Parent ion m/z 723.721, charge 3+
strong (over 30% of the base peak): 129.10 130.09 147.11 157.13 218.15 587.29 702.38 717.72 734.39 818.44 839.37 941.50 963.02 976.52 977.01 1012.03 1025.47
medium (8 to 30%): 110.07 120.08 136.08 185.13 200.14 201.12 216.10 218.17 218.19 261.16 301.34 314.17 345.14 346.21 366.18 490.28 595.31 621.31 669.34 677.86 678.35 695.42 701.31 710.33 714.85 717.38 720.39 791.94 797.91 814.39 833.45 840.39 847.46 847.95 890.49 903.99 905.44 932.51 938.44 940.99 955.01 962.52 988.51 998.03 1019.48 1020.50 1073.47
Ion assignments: 147.11 is y1 +K, 218.15 is y2 +A, 346.21 is y4 +GA, 702.38 is y8, 791.94 is y17++, 587.29 is b4, 621.31 is b11++, 677.86 is b12++ +I, 734.39 is b13++ +I, 818.44 is b15++ +PA, 940.99 is b18++ +STG, 976.52 is b19++ +A, 1012.03 is b20++ +A, 129.10 is y1-H2O, 130.09 is y1-NH3, 200.14 is y2-H2O, 201.12 is y2-NH3, 669.34 is b12-NH3++, 717.72 is prec-H2O+++, 941.50 is b18++ iso1
What it could be:
1) LW(+15.99)RDGRGAAQNIIPASTGAAK | 40%

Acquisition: Sample from Mus musculus. Conditions of this sample: strain: C57BL/10J; extract: SDS lysate, MED FASP LysC and trypsin digest. Proteolysis was carried out with trypsin. Instrument: Q Exactive HF; fragmentation: HCD.